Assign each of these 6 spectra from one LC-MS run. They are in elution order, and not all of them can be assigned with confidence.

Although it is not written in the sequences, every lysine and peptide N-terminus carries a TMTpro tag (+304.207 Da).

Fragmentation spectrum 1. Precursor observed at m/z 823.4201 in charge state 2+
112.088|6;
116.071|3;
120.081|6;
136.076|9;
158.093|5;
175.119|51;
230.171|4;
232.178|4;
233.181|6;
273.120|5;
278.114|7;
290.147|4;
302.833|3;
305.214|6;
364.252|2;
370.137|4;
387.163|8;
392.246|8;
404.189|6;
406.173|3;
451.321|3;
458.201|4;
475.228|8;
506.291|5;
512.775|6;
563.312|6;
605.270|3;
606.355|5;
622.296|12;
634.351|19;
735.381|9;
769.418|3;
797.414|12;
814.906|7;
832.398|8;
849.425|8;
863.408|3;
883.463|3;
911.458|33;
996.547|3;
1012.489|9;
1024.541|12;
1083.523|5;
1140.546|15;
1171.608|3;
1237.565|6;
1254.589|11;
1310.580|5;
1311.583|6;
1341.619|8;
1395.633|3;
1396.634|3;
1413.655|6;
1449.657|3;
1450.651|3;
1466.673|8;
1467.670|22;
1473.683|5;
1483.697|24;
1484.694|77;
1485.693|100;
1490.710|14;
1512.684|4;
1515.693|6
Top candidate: SNGAYNIFANDR
Reliability: almost certain
Elemental formula: C65[13C]7H109N19[15N]2O23
Explained intensity: 50%
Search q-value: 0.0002
Identified fragments: 112.088 -> imm. R-NH3; 120.081 -> imm. F; 136.076 -> imm. Y; 158.093 -> y1-NH3; 175.119 -> y1; 273.120 -> y2-NH3; 278.114 -> int. YN; 290.147 -> y2; 305.214 -> cleaved tag; 364.252 -> a1; 387.163 -> y3-NH3; 392.246 -> b1; 404.189 -> y3; 406.173 -> int. NGAY; 458.201 -> y4-NH3; 475.228 -> y4; 506.291 -> b2; 563.312 -> b3; 605.270 -> y5-NH3; 606.355 -> a4; 622.296 -> y5; 634.351 -> b4; 735.381 -> y6; 769.418 -> a5; 797.414 -> b5; 814.906 -> p-NH3(2+); 832.398 -> y7-NH3; 849.425 -> y7; 883.463 -> a6; 911.458 -> b6; 996.547 -> a7; 1012.489 -> y8; 1024.541 -> b7; 1083.523 -> y9; 1140.546 -> y10; 1171.608 -> b8; 1237.565 -> y11-NH3; 1254.589 -> y11

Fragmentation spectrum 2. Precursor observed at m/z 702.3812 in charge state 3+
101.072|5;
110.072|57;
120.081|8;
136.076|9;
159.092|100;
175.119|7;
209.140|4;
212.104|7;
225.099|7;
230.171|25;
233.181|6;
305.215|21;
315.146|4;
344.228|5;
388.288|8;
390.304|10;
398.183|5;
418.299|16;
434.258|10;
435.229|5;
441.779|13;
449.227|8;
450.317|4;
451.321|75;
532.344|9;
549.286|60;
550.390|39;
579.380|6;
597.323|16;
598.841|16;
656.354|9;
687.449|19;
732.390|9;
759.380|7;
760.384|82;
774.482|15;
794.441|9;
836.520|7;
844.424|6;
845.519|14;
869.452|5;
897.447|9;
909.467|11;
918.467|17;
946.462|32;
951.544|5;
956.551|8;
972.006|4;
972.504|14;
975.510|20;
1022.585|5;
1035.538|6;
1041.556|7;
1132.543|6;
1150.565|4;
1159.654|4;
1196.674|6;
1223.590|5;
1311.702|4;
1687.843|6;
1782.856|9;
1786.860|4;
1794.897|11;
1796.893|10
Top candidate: EDPNWWQASHVK
Reliability: highly likely
Elemental formula: C84[13C]14H143N21[15N]4O26
Explained intensity: 63%
Identified fragments: 101.072 -> imm. Q; 110.072 -> imm. H; 159.092 -> imm. W; 212.104 -> int. PN; 225.099 -> int. SH; 305.215 -> cleaved tag; 315.146 -> int. WQ; 344.228 -> y3(2+); 398.183 -> int. PNW; 434.258 -> b1; 451.321 -> y1; 549.286 -> b2; 550.390 -> y2; 687.449 -> y3; 732.390 -> a4; 760.384 -> b4; 774.482 -> y4; 845.519 -> y5; 918.467 -> a5; 946.462 -> b5; 956.551 -> y6-NH3; 1132.543 -> b6; 1159.654 -> y7

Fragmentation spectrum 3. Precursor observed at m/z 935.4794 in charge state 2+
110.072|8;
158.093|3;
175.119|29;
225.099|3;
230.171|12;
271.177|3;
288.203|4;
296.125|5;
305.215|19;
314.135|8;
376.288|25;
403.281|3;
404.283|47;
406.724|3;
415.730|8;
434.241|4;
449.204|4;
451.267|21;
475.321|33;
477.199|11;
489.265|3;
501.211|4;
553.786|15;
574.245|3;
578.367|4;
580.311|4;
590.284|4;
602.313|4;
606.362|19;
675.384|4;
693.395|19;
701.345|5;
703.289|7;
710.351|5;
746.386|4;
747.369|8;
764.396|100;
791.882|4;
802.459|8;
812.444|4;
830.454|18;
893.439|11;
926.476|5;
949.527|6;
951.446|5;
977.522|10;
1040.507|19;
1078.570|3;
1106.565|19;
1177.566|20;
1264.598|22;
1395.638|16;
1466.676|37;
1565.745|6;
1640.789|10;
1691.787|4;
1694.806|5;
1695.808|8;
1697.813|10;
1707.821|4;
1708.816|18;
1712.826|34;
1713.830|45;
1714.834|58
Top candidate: VAMSHFEPSEYIR
Reliability: almost certain
Elemental formula: C78[13C]7H129N19[15N]2O24S
Explained intensity: 72%
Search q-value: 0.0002
Identified fragments: 110.072 -> imm. H; 158.093 -> y1-NH3; 175.119 -> y1; 225.099 -> int. SH; 271.177 -> y2-NH3; 288.203 -> y2; 296.125 -> int. EPS-H2O; 305.215 -> cleaved tag; 314.135 -> int. EPS; 376.288 -> a1; 404.283 -> b1; 434.241 -> y3-NH3; 451.267 -> y3; 475.321 -> b2; 477.199 -> int. PSEY; 489.265 -> b6(2+); 501.211 -> int. SHFE; 553.786 -> b7(2+); 578.367 -> a3; 580.311 -> y4; 590.284 -> int. PSEYI; 602.313 -> b8(2+); 606.362 -> b3; 675.384 -> b4-H2O; 693.395 -> b4; 701.345 -> b10-H2O(2+); 710.351 -> b10(2+); 746.386 -> y6-H2O; 747.369 -> y6-NH3; 764.396 -> y6; 791.882 -> b11(2+); 802.459 -> a5; 812.444 -> b5-H2O; 830.454 -> b5; 893.439 -> y7; 926.476 -> p-H2O(2+); 949.527 -> a6; 977.522 -> b6; 1040.507 -> y8; 1078.570 -> a7; 1106.565 -> b7; 1177.566 -> y9; 1264.598 -> y10; 1395.638 -> y11; 1466.676 -> y12

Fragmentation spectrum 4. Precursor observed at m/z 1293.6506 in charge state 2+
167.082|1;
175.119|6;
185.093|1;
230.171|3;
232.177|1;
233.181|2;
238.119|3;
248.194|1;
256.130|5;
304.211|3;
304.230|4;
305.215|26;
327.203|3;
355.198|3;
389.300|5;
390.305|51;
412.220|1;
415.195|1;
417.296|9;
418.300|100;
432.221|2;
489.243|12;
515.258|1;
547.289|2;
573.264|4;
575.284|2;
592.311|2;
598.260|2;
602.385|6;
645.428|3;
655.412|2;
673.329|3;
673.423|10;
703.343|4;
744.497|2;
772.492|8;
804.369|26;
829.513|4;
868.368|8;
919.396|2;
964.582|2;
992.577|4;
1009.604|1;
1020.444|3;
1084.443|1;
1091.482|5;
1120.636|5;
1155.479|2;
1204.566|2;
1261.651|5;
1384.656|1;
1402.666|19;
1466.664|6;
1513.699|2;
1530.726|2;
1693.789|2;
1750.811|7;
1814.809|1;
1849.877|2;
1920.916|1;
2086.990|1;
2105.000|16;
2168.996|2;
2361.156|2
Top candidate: IPSAVGYQPTLATDM[Oxidation]GTMQER
Reliability: about even
Alternatives: IPSAVGYQPTLATDMGTM[Oxidation]QER (about even)
Identified fragments (best match): 167.082 -> int. PS-H2O; 175.119 -> y1; 185.093 -> int. PS; 238.119 -> int. PSA-H2O; 256.130 -> int. PSA; 305.215 -> cleaved tag; 355.198 -> int. PSAV; 390.305 -> a1; 412.220 -> int. PSAVG; 415.195 -> y3-NH3; 418.300 -> b1; 432.221 -> y3; 575.284 -> int. PSAVGY; 602.385 -> b3; 645.428 -> a4; 655.412 -> b4-H2O; 673.423 -> b4; 744.497 -> a5; 772.492 -> b5; 804.369 -> y7-CH4SO; 829.513 -> b6; 868.368 -> y7; 919.396 -> y8-CH4SO; 964.582 -> a7; 992.577 -> b7; 1020.444 -> y9-CH4SO; 1084.443 -> y9; 1091.482 -> y10-CH4SO; 1120.636 -> b8; 1155.479 -> y10; 1204.566 -> y11-CH4SO; 1261.651 -> p-CH4SO(2+); 1402.666 -> y13-CH4SO; 1466.664 -> y13; 1530.726 -> y14-CH4SO; 1693.789 -> y15-CH4SO; 1750.811 -> y16-CH4SO; 1814.809 -> y16; 1849.877 -> y17-CH4SO; 1920.916 -> y18-CH4SO; 2105.000 -> y20-CH4SO; 2168.996 -> y20

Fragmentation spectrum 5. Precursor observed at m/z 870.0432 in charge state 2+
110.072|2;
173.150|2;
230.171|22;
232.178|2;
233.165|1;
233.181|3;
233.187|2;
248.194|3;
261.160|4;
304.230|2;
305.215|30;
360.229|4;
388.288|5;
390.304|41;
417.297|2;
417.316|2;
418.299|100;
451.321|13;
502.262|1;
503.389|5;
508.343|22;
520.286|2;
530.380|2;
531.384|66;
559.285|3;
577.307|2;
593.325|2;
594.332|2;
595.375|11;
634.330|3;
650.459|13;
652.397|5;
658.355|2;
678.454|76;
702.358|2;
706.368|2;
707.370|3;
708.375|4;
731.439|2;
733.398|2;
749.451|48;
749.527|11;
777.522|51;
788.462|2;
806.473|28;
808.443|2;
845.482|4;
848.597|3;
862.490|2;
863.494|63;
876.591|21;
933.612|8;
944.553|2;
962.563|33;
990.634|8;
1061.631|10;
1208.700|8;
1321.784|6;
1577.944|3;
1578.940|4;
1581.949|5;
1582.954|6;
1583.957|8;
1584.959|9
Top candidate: IIFVVGGPGSGK
Reliability: almost certain
Elemental formula: C69[13C]14H137N15[15N]4O20
Explained intensity: 86%
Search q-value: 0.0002
Identified fragments: 233.165 -> int. IF-CO; 261.160 -> int. IF; 305.215 -> cleaved tag; 360.229 -> int. IFV; 390.304 -> a1; 418.299 -> b1; 451.321 -> y1; 503.389 -> a2; 508.343 -> y2; 531.384 -> b2; 595.375 -> y3; 650.459 -> a3; 652.397 -> y4; 678.454 -> b3; 731.439 -> y5-H2O; 749.451 -> y5; 749.527 -> a4; 777.522 -> b4; 788.462 -> y6-H2O; 806.473 -> y6; 845.482 -> y7-H2O; 848.597 -> a5; 863.494 -> y7; 876.591 -> b5; 933.612 -> b6; 944.553 -> y8-H2O; 962.563 -> y8; 990.634 -> b7; 1061.631 -> y9; 1208.700 -> y10; 1321.784 -> y11

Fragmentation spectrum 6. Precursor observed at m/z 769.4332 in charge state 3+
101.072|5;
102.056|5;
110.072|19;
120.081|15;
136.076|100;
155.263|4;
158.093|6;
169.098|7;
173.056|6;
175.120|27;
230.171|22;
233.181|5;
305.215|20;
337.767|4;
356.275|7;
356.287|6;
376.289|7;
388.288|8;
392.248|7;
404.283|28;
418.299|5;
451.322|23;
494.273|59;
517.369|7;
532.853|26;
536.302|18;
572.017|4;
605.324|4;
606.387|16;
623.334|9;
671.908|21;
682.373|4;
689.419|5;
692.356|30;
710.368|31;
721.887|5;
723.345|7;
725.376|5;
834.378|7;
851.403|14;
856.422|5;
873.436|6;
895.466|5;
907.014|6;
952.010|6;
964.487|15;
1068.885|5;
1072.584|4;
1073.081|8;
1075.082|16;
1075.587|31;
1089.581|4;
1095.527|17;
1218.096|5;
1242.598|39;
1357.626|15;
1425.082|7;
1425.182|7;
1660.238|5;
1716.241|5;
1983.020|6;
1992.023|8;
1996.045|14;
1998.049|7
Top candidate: VIKDFMIQGGDFTAR
Reliability: almost certain
Elemental formula: C92[13C]14H170N22[15N]4O28S
Explained intensity: 44%
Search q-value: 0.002
Identified fragments: 101.072 -> imm. Q; 120.081 -> imm. F; 158.093 -> y1-NH3; 173.056 -> int. GD; 175.120 -> y1; 305.215 -> cleaved tag; 376.289 -> a1; 404.283 -> b1; 494.273 -> y4; 517.369 -> b2; 532.853 -> b4(2+); 606.387 -> b5(2+); 671.908 -> b6(2+); 723.345 -> y7; 834.378 -> y8-NH3; 851.403 -> y8; 895.466 -> y13(2+); 907.014 -> b11(2+); 952.010 -> y14(2+); 964.487 -> y9; 1095.527 -> y10; 1242.598 -> y11; 1357.626 -> y12

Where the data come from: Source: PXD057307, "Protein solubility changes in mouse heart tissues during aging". The sample comes from Mus musculus. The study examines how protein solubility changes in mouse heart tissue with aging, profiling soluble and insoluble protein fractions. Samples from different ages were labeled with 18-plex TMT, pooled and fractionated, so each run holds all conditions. Recorded for this sample: material: heart tissue; fraction: 40. Peptides were produced with trypsin as the protease. The peptide ions were fragmented by HCD; the mass spectrometer was Q Exactive HF.